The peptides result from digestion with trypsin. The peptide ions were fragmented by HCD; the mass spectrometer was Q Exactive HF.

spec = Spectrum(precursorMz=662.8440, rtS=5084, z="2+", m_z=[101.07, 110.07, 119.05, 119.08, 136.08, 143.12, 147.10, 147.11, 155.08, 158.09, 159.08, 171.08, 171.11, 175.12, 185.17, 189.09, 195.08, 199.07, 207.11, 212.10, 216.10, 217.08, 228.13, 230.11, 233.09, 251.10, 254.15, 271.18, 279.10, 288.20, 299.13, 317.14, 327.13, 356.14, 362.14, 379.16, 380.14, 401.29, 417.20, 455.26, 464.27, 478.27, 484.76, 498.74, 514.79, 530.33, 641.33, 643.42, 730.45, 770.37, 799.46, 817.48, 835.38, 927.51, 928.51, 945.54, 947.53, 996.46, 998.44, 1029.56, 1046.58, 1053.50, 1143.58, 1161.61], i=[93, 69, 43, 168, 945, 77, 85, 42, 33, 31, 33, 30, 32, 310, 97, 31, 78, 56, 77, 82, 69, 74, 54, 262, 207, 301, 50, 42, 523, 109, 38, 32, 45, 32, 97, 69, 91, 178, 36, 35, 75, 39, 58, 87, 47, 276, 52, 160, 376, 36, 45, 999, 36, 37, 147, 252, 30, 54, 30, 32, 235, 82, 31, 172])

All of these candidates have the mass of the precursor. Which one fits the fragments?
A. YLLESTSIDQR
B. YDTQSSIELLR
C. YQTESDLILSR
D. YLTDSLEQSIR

Result: B, YDTQSSIELLR. Count of matched b and y ions: 2 for A, 12 for B, 2 for C and 3 for D.

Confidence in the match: 0.99
Peak labels:
y7	817.48
immonium Y	136.08
b2	279.10
y6	730.45
y1	175.12
a2	251.10
y4	530.33
int. TQ	230.11
y8	945.54
y9	1046.58
y3	401.29
y10	1161.61
y5	643.42
y8-NH3	928.51
y2	288.20
b3-H2O	362.14
immonium Q	101.07
b3	380.14
int. TQ-H2O	212.10
y8-H2O++	464.27
int. DT	217.08
int. QS	216.10
int. DT-H2O	199.07
y9-H2O++	514.79
y7-H2O	799.46
y2-NH3	271.18
int. TQS-H2O	299.13
int. SSIE	417.20
int. TQS	317.14
y9-NH3	1029.56
y1-NH3	158.09
int. DT-CO	189.09